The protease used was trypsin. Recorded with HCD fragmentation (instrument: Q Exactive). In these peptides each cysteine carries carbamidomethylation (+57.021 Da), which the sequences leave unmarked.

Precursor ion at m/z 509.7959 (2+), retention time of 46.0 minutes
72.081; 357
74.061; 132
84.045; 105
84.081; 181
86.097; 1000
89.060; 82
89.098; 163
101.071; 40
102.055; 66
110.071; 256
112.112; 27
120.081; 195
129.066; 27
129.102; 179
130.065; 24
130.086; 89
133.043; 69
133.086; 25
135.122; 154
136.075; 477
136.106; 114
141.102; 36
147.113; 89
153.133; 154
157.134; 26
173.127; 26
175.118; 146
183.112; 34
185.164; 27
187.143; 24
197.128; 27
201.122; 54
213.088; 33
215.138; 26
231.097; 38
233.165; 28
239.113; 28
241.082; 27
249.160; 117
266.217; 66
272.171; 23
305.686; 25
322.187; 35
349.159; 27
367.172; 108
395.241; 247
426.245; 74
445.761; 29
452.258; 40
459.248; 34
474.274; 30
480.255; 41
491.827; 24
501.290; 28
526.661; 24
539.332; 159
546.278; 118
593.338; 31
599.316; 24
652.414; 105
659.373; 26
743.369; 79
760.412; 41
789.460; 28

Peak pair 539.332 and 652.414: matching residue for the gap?
Between the peaks lies a gap of 113.082, matching leucine or isoleucine (L/I), for which the residue mass is 113.084.

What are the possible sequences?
{"AGTHILCIK(+6.02)": "high, 99%"}

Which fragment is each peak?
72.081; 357 unknown
74.061; 132 Imm-T
84.045; 105 unknown
84.081; 181 unknown
86.097; 1000 Imm-L/I
89.060; 82 unknown
89.098; 163 unknown
101.071; 40 a2
102.055; 66 unknown
110.071; 256 Imm-H
112.112; 27 unknown
120.081; 195 unknown
129.066; 27 b2
129.102; 179 unknown
130.065; 24 unknown
130.086; 89 unknown
133.043; 69 Imm-C(cam)
133.086; 25 unknown
135.122; 154 y1-H2O
136.075; 477 unknown
136.106; 114 y1-NH3
141.102; 36 unknown
147.113; 89 unknown
153.133; 154 y1
157.134; 26 unknown
173.127; 26 unknown
175.118; 146 unknown
183.112; 34 unknown
185.164; 27 unknown
187.143; 24 unknown
197.128; 27 unknown
201.122; 54 unknown
213.088; 33 unknown
215.138; 26 unknown
231.097; 38 unknown
233.165; 28 unknown
239.113; 28 TH internal
241.082; 27 unknown
249.160; 117 unknown
266.217; 66 y2
272.171; 23 unknown
305.686; 25 unknown
322.187; 35 unknown
349.159; 27 b4-H2O
367.172; 108 b4
395.241; 247 y6++
426.245; 74 y3
445.761; 29 y7++
452.258; 40 a5
459.248; 34 unknown
474.274; 30 y8++
480.255; 41 b5
491.827; 24 unknown
501.290; 28 unknown
526.661; 24 unknown
539.332; 159 y4
546.278; 118 unknown
593.338; 31 b6
599.316; 24 unknown
652.414; 105 y5
659.373; 26 unknown
743.369; 79 unknown
760.412; 41 unknown
789.460; 28 y6

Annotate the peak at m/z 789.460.
Identity of m/z 789.460: y6 - the last 6 residues (HILCIK), charge 1+.

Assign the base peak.
Identity of m/z 86.097: Imm-L/I - the immonium ion of leucine or isoleucine.